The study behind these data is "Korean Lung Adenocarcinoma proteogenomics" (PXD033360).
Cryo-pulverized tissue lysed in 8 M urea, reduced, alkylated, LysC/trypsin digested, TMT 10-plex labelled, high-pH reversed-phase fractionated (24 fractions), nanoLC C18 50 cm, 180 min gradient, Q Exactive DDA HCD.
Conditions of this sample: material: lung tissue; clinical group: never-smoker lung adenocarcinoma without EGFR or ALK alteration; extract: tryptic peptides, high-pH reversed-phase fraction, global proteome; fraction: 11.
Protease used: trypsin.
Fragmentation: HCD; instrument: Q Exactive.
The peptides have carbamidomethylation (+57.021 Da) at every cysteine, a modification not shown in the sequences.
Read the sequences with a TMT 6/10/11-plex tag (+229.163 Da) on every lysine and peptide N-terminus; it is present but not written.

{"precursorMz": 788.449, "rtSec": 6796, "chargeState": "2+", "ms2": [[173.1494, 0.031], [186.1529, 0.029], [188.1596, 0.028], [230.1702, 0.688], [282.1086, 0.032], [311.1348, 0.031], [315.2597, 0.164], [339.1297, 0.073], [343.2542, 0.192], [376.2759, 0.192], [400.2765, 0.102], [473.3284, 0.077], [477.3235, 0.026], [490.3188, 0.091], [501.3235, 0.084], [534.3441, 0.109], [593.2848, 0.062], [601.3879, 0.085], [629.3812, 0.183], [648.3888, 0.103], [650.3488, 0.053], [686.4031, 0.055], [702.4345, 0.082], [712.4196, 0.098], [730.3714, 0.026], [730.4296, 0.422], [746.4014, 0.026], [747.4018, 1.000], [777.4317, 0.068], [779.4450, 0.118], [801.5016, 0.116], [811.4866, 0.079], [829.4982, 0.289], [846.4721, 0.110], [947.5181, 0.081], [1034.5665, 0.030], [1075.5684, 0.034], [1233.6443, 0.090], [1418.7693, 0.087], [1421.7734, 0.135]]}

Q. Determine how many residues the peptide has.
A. Residue count: 10.

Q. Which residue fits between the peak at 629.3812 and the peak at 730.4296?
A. The residue matching the gap of 101.0484 is threonine (T), residue mass 101.0477.

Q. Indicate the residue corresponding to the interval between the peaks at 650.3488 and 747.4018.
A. The interval measures 97.0530 and matches proline (P), residue mass 97.0528.

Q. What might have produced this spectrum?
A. LGTQTVPCNK
Conf.: high, 99%

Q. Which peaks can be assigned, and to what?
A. 376.28 is y1, 490.32 is y2, 650.35 is y3, 747.40 is y4, 846.47 is y5, 947.52 is y6, 1075.57 is y7, 1233.64 is y9, 343.25 is b1, 400.28 is b2, 501.32 is b3, 629.38 is b4, 730.43 is b5, 829.50 is b6, 730.37 is y4-17, 712.42 is b5-18, 811.49 is b6-18, 315.26 is a1, 473.33 is a3, 601.39 is a4, 702.43 is a5, 801.50 is a6, 779.45 is precursor-18^2+, 230.17 is cleaved tag